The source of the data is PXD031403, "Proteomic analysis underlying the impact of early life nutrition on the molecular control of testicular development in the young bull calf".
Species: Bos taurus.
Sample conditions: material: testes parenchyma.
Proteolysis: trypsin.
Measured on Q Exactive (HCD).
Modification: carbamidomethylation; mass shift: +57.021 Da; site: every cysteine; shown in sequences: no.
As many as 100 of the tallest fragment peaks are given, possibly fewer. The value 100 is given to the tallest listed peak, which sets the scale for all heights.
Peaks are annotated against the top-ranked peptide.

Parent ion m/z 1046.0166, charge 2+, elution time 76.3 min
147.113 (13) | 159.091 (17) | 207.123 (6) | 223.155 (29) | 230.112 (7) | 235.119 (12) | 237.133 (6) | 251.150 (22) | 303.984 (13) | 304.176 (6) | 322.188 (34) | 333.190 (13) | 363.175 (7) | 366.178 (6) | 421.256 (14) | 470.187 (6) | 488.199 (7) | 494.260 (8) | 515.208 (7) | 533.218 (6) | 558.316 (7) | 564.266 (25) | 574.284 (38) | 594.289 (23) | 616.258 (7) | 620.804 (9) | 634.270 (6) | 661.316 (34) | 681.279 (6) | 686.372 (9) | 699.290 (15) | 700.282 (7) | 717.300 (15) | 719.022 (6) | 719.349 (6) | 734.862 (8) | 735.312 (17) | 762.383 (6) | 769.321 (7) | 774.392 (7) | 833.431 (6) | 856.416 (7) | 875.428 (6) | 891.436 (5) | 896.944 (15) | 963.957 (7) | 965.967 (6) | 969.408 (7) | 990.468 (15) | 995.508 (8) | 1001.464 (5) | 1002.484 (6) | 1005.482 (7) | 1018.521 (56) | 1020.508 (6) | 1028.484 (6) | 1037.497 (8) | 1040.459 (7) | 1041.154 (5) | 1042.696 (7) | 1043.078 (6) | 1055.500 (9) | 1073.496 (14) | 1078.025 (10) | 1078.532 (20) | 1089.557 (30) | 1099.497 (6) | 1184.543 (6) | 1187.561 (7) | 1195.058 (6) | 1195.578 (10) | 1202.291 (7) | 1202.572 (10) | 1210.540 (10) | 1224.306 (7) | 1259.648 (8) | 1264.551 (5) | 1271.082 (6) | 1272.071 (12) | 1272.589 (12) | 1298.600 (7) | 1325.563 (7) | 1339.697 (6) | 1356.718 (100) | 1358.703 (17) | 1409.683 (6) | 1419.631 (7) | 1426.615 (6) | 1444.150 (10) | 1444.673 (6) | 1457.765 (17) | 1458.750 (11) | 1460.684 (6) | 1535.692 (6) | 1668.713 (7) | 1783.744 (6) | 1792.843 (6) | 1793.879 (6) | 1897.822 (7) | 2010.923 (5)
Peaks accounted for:
mz,ion
147.113,y1
488.199,b5-H2O
574.284,y5
616.258,b6-H2O
634.270,b6
661.316,y6
717.300,b7-H2O
735.312,b7
774.392,y7
1002.484,b10
1018.521,y9
1037.497,p-NH3^2
1055.500,b11-H2O
1073.496,b11
1089.557,y10
1259.648,y12
1339.697,y13-NH3
1356.718,y13
1457.765,y14
Proposed peptide: TTSSEQTPGLAPFLSPDNTK (99%)
Molecular formula: C90H143N23O34
Mass error: +0.9 ppm
Explained intensity: 35%
Backbone bonds with an ion: 9 of 19
Species: Bos taurus
Observed mass: 2090.019 Da